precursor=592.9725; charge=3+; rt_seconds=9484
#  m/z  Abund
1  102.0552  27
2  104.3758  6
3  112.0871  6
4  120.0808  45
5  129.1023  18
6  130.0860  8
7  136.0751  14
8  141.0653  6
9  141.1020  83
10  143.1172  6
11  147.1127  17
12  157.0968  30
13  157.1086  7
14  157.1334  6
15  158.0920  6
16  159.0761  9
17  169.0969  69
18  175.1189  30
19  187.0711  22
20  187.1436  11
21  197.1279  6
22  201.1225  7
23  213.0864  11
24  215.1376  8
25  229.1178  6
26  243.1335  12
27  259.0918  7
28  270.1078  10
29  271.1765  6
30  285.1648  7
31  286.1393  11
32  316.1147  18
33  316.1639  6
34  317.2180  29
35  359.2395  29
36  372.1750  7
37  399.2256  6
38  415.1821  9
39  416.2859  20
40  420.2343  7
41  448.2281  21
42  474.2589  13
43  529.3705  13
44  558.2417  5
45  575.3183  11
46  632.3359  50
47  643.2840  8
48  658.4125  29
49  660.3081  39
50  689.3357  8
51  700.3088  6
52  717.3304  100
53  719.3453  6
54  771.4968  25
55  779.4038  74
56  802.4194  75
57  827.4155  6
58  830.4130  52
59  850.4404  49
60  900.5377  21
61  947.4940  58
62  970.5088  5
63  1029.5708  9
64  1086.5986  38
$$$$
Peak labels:
175.12,y1 +R
359.24,y3 +AL
575.32,y5 +TD
632.34,y6 +G
779.40,y7 +F
850.44,y8 +A
947.49,y9 +P
285.16,b2 +RQ
448.23,b3 +Y
660.31,b5 +PD
717.33,b6 +G
830.41,b7 +I
157.11,y1-H2O
158.09,y1-NH3
271.18,y2-NH3
643.28,b5-NH3
700.31,b6-NH3
420.23,a3
689.34,a6
802.42,a7
141.07,int(GT-H2O)
141.10,int(PA-CO)
159.08,int(GT)
169.10,int(PA)
187.07,int(DA)
213.09,int(PD)
270.11,int(PDG)
286.14,int(DGI)
316.16,int(PAF)
112.09,immonium R-NH3
120.08,immonium F
136.08,immonium Y
Candidates, best first:
- RQYPDGIPAFGTDALR - 0.99
Formula: C79H121N23O24
Intensity explained: 68%
Cleavages seen: 11 of 15
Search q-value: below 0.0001
Protein: Valine--tRNA ligase (valS, Q7WHM6)
Protein's organism: Bordetella bronchiseptica
Neutral mass: 1775.896 Da

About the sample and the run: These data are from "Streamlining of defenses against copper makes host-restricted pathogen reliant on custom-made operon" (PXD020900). Species of origin: Bordetella bronchiseptica. Sample conditions: material: cells; medium: Stainer-Scholte medium. Proteins were digested with trypsin. Mass spectrometer used: Q Exactive.